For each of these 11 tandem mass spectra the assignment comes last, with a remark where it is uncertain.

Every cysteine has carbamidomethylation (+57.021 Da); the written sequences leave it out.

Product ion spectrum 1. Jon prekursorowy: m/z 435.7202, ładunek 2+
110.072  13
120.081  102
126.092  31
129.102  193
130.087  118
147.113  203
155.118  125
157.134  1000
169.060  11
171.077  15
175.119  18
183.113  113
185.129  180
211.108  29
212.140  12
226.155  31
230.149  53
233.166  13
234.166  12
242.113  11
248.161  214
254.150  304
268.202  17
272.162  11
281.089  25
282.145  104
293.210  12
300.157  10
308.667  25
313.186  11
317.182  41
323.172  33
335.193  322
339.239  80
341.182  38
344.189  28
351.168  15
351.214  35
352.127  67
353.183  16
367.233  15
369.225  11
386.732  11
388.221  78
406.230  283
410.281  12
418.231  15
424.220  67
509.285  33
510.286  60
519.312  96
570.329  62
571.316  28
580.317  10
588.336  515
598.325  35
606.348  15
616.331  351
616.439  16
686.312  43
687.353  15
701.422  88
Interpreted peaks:
- 147.113: y1 +K
- 248.161: y2 +T
- 335.193: y3 +S
- 406.230: y4 +A
- 519.312: y5 +L
- 686.312: y6 +S(ph)
- 185.129: b2 +AL
- 352.127: b3 +S(ph)
- 129.102: y1-H2O
- 130.087: y1-NH3
- 230.149: y2-H2O
- 317.182: y3-H2O
- 388.221: y4-H2O
- 588.336: y6-H3PO4
- 701.422: y7-H3PO4
- 351.214: y7-H3PO4++
- 254.150: b3-H3PO4
- 367.233: b4-H3PO4
- 157.134: a2
- 386.732: prec-H3PO4++
- 272.162: internal LAS
- 281.089: internal LS(ph)
Matches:
#1 ALS(ph)LASTK (almost certain, 99%)
Precursor neutral mass: 869.426 Da

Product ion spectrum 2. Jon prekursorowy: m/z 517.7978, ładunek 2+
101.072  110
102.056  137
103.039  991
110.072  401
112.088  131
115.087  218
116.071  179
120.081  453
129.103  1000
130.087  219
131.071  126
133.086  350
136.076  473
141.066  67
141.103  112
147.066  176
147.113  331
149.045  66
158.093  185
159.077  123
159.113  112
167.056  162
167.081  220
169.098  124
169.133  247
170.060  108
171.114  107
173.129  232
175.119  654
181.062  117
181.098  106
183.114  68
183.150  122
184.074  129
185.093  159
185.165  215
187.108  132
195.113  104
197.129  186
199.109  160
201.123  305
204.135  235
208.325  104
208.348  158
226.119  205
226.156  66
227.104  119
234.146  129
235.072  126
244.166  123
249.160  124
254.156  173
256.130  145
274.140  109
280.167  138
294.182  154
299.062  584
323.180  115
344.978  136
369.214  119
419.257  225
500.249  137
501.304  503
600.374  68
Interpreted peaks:
- 147.113: y1 +K
- 204.135: y2 +G
- 501.304: y5 +PSI
- 600.374: y6 +V
- 159.077: b2 +AS
- 129.103: y1-H2O
- 130.087: y1-NH3
- 187.108: y2-NH3
- 141.066: b2-H2O
- 244.166: a3
- 136.076: Imm-Y
Matches:
#1 ASIYVPSIGK (almost certain, 99%)
Precursor neutral mass: 1033.581 Da

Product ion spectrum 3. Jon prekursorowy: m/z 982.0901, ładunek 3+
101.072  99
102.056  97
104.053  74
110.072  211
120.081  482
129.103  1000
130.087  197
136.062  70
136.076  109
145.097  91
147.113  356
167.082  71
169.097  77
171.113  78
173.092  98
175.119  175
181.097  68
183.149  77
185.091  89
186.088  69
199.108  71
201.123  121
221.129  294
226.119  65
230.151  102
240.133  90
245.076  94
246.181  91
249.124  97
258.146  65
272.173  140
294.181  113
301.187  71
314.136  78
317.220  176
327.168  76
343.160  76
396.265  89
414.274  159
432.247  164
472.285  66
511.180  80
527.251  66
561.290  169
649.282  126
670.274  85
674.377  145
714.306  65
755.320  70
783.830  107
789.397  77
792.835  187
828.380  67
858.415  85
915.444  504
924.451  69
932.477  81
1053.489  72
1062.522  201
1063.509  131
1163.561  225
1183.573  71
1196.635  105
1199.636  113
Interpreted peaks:
- 147.113: y1 +K
- 246.181: y2 +V
- 317.220: y3 +A
- 432.247: y4 +D
- 561.290: y5 +E
- 674.377: y6 +I
- 789.397: y7 +D
- 173.092: b2 +AT
- 301.187: b3 +K
- 414.274: b4 +L
- 924.451: b8
- 1053.489: b9 +E
- 527.251: b9++
- 649.282: b11++ +ED
- 792.835: b14++ +ETG
- 129.103: y1-H2O
- 130.087: y1-NH3
- 858.415: y8-H3PO4
- 915.444: y9-H3PO4
- 1062.522: y10-H3PO4
- 1163.561: y11-H3PO4
- 396.265: b4-H2O
- 755.320: b13-H2O++
- 783.830: b14-H2O++
- 145.097: a2
- 171.113: internal AV
- 201.123: internal VT
- 221.129: internal TF-CO
- 230.151: internal TK
- 240.133: internal TGV-H2O
- 245.076: internal ED
- 249.124: internal TF
- 258.146: internal TGV
- 511.180: internal EEDH
- 102.056: Imm-E
- 110.072: Imm-H
- 120.081: Imm-F
Matches:
#1 ATKLEEDHEEDETGVTFGS(ph)DIEDAVK (almost certain, 99%)
Precursor neutral mass: 2943.248 Da

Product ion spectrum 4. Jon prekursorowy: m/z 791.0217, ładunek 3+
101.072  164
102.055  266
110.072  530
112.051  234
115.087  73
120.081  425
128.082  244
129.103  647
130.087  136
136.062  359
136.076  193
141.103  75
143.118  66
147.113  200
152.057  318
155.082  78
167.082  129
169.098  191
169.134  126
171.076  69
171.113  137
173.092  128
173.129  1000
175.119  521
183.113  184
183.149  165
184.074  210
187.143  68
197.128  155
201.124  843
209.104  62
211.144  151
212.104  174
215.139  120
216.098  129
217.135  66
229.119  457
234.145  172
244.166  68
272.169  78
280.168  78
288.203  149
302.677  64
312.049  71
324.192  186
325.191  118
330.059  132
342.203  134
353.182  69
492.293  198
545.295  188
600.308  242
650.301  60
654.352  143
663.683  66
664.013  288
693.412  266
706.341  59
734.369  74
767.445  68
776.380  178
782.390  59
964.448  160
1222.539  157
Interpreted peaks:
- 175.119: y1 +R
- 288.203: y2 +I
- 776.380: y6
- 964.448: y8 +GM
- 1222.539: y10 +EE
- 201.124: b2 +SL
- 183.113: b2-H2O
- 173.129: a2
- 324.192: internal LVE-H2O
- 342.203: internal LVE
- 102.055: Imm-E
- 110.072: Imm-H
- 136.076: Imm-Y
Matches:
#1 SLST(ph)PYAHLVEEGMTEEEIR (about even, 55%)
#2 SLSTPY(ph)AHLVEEGMTEEEIR (less likely, 20%)
#3 SLS(ph)TPYAHLVEEGMTEEEIR (less likely, 10%)
Too few site-determining ions to place the modification firmly.
Precursor neutral mass: 2370.043 Da

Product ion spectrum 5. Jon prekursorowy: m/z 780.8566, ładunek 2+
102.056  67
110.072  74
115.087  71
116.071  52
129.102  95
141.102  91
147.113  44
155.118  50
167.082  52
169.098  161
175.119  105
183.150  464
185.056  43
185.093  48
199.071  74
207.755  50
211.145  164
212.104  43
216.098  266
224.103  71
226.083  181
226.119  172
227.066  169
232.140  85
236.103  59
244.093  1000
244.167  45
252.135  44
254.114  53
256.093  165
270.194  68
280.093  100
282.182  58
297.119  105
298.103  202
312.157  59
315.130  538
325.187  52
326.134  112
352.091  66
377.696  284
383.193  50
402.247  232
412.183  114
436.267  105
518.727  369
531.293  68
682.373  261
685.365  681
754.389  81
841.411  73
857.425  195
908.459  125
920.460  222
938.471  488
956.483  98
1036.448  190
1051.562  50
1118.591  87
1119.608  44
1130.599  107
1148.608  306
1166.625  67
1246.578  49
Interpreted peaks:
- 175.119: y1 +R
- 232.140: y2 +G
- 402.247: y4 +GL
- 531.293: y5 +E
- 685.365: y7 +PG
- 1036.448: y10 +PSS(ph)
- 518.727: y10++
- 1246.578: y12 +PL
- 244.093: b2 +NE
- 315.130: b3 +A
- 412.183: b4 +P
- 754.389: y8-H3PO4
- 377.696: y8-H3PO4++
- 841.411: y9-H3PO4
- 938.471: y10-H3PO4
- 1051.562: y11-H3PO4
- 1148.608: y12-H3PO4
- 226.083: b2-H2O
- 227.066: b2-NH3
- 297.119: b3-H2O
- 298.103: b3-NH3
- 216.098: a2
- 141.102: internal AP-CO
- 167.082: internal PS-H2O
- 169.098: internal AP
- 183.150: internal PL-CO
- 185.093: internal PS
- 211.145: internal PL
- 282.182: internal APL
- 352.091: internal PSS(ph)
- 102.056: Imm-E
Matches:
#1 NEAPLPSS(ph)PGEGLGR (almost certain, 98%)
Precursor neutral mass: 1559.699 Da

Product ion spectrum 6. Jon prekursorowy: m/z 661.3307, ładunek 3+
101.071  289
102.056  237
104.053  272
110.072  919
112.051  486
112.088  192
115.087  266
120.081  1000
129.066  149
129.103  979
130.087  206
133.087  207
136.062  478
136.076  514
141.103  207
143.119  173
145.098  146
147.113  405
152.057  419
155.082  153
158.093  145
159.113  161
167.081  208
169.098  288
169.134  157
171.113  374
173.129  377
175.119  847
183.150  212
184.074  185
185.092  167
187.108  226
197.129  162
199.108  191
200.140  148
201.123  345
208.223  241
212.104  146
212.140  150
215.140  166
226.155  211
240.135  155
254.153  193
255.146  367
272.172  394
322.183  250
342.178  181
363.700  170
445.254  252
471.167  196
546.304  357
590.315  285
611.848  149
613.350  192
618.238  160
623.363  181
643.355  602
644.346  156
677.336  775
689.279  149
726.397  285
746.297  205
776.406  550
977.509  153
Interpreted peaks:
- 175.119: y1 +R
- 272.172: y2 +P
- 677.336: y6
- 776.406: y7 +V
- 171.113: b2 +LG
- 158.093: y1-NH3
- 255.146: y2-NH3
- 623.363: b7-H3PO4
- 143.119: a2
- 200.140: a3
- 112.088: Imm-R-NH3
- 120.081: Imm-F
Matches:
#1 LGGGRIS(ph)PTSSIVSGFNPR (more likely than not, 75%)
#2 LGGGRISPTS(ph)SIVSGFNPR (less likely, 5%)
#3 another sequence or form (less likely, 20%)
Too few site-determining ions to place the modification firmly.
Precursor neutral mass: 1980.970 Da

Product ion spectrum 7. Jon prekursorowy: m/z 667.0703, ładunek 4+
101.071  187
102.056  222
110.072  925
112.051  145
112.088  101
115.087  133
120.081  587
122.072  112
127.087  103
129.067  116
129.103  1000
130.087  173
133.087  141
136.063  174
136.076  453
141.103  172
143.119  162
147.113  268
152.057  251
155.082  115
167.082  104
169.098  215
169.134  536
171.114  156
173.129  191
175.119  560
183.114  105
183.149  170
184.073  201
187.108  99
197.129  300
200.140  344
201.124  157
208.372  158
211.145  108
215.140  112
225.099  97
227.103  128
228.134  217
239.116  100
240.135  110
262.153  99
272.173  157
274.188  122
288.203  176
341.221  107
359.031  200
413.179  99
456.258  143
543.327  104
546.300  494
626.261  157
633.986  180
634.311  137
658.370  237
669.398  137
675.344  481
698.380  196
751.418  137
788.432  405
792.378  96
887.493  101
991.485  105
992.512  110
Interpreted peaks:
- 175.119: y1 +R
- 262.153: y2 +S
- 546.300: y5 +GQV
- 675.344: y6 +E
- 788.432: y7 +I
- 887.493: y8 +V
- 413.179: b4
- 626.261: b7-H3PO4
- 792.378: b15-H3PO4++
- 101.071: Imm-Q
- 102.056: Imm-E
- 110.072: Imm-H
- 112.088: Imm-R-NH3
- 136.076: Imm-Y
Matches:
#1 SSTHSGS(ph)PYGQRPMKPVIEGQVSR (about even, 60%)
#2 SSTHS(ph)GSPYGQRPMKPVIEGQVSR (less likely, 20%)
#3 another sequence or form (less likely, 20%)
Too few site-determining ions to place the modification firmly.
Precursor neutral mass: 2664.252 Da

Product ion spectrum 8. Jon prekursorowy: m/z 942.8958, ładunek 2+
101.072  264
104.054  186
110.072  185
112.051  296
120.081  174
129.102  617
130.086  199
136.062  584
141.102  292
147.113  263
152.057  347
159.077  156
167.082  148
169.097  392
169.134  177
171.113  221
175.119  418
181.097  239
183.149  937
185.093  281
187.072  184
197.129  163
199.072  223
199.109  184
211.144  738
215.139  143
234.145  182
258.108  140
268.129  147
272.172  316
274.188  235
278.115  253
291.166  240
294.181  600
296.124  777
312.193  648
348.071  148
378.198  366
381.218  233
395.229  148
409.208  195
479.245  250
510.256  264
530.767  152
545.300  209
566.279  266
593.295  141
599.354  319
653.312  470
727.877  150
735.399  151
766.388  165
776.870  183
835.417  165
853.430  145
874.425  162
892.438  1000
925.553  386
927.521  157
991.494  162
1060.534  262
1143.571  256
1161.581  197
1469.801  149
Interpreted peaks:
- 147.113: y1 +K
- 234.145: y2 +S
- 291.166: y3 +G
- 378.198: y4 +S
- 479.245: y5 +T
- 566.279: y6 +S
- 653.312: y7 +S
- 766.388: y8 +L
- 129.102: y1-H2O
- 130.086: y1-NH3
- 835.417: y9-H3PO4
- 892.438: y10-H3PO4
- 199.072: b2-H2O
- 296.124: b3-H2O
- 409.208: b4-H2O
- 510.256: b5-H3PO4
Matches:
#1 ESPLT(ph)TSVGS(ph)LSSTSGSK (about even, 40%)
#2 ES(ph)PLTTSVGS(ph)LSSTSGSK (less likely, 35%)
#3 ESPLTT(ph)SVGS(ph)LSSTSGSK (less likely, 10%)
#4 ESPLTTS(ph)VGS(ph)LSSTSGSK (less likely, 5%)
Too few site-determining ions to place the modification firmly.
Precursor neutral mass: 1883.777 Da

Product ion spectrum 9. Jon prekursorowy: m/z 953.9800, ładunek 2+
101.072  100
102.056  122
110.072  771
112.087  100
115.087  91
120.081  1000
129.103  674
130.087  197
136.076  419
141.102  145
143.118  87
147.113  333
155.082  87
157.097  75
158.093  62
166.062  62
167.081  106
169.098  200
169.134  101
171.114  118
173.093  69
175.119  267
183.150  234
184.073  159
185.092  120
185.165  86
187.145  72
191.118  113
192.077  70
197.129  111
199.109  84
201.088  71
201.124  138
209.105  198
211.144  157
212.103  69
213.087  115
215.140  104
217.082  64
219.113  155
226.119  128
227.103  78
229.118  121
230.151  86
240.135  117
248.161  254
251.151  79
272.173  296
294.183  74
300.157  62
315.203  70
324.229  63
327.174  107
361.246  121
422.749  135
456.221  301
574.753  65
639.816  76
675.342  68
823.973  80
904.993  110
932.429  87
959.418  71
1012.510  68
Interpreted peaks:
- 147.113: y1 +K
- 248.161: y2 +T
- 361.246: y3 +L
- 932.429: b8
- 574.753: b10++ +SE
- 129.103: y1-H2O
- 130.087: y1-NH3
- 230.151: y2-H2O
- 327.174: b3-H3PO4
- 456.221: b4-H3PO4
- 639.816: b12-H3PO4++
- 675.342: b13-H3PO4++
- 904.993: prec-H3PO4++
- 102.056: Imm-E
- 112.087: Imm-R-NH3
Matches:
#1 RTS(ph)EPPALSEVEAVLTK (highly likely, 85%)
#2 RT(ph)SEPPALSEVEAVLTK (less likely, 10%)
Too few site-determining ions to place the modification firmly.
Precursor neutral mass: 1905.945 Da

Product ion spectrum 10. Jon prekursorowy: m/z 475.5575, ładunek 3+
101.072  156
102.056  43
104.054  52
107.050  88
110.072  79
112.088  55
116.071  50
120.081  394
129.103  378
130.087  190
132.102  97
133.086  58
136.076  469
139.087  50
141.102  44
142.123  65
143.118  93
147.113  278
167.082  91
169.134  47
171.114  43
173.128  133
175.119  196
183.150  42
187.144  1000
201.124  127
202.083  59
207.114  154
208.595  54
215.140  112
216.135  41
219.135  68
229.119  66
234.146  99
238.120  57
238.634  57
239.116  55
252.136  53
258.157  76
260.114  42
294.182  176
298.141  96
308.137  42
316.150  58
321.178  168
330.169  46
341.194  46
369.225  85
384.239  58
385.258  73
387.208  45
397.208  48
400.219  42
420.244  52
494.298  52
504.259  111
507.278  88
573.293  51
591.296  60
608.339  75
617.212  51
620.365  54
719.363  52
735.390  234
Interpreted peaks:
- 147.113: y1 +K
- 294.182: y2 +F
- 494.298: y4 +SL
- 608.339: y5 +N
- 258.157: b2 +TR
- 129.103: y1-H2O
- 130.087: y1-NH3
- 341.194: b3-H3PO4
- 504.259: b4-H3PO4
- 101.072: Imm-Q
- 112.088: Imm-R-NH3
- 120.081: Imm-F
- 136.076: Imm-Y
Matches:
#1 TRT(ph)YSQNSLFK (about even, 55%)
#2 TRTYS(ph)QNSLFK (less likely, 30%)
#3 T(ph)RTYSQNSLFK (less likely, 5%)
Too few site-determining ions to place the modification firmly.
Precursor neutral mass: 1423.651 Da

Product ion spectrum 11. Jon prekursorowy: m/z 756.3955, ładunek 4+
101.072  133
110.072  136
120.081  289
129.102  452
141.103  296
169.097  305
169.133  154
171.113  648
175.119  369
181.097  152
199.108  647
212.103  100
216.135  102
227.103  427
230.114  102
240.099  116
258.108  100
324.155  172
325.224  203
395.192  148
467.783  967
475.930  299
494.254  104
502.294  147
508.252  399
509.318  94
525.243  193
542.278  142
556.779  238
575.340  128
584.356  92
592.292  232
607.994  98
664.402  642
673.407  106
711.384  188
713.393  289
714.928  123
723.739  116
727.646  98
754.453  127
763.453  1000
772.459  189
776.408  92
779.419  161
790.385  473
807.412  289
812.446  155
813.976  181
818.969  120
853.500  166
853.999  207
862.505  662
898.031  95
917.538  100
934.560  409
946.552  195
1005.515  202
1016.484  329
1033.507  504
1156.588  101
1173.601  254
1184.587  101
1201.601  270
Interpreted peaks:
- 175.119: y1 +R
- 584.356: y6
- 934.560: y9 +PPR
- 467.783: y9++
- 713.393: y13++
- 475.930: y13+++
- 812.446: y15++ +PT
- 607.994: y17+++ +PT
- 258.108: b2 +QE
- 807.412: b7
- 1033.507: b9 +PE
- 1201.601: b11 +PA
- 917.538: y9-NH3
- 502.294: y10-H3PO4++
- 664.402: y13-H3PO4++
- 714.928: y14-H3PO4++
- 763.453: y15-H3PO4++
- 813.976: y16-H3PO4++
- 862.505: y17-H3PO4++
- 898.031: y18-H3PO4++
- 946.552: y19-H3PO4++
- 240.099: b2-H2O
- 525.243: b4-NH3
- 790.385: b7-NH3
- 1016.484: b9-NH3
- 508.252: b9-H2O++
- 556.779: b10-H2O++
- 1184.587: b11-NH3
- 592.292: b11-H2O++
- 101.072: a1
- 230.114: a2
- 779.419: a7
- 1005.515: a9
- 1173.601: a11
- 141.103: internal PA-CO
- 169.097: internal PA
- 171.113: internal PT-CO
- 181.097: internal PT-H2O
- 199.108: internal PT
- 227.103: internal PE
- 324.155: internal PEP
- 325.224: internal PVK
- 395.192: internal PAPE
Matches:
#1 QEQRPPAPEPAPTPTPVKS(ph)PPRGPAALR (almost certain, 99%)
Precursor neutral mass: 3021.553 Da

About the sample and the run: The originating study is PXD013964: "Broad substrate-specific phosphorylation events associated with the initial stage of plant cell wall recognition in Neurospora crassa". The analysed material came from Neurospora crassa. Digestion protease: trypsin. Measured on Q Exactive.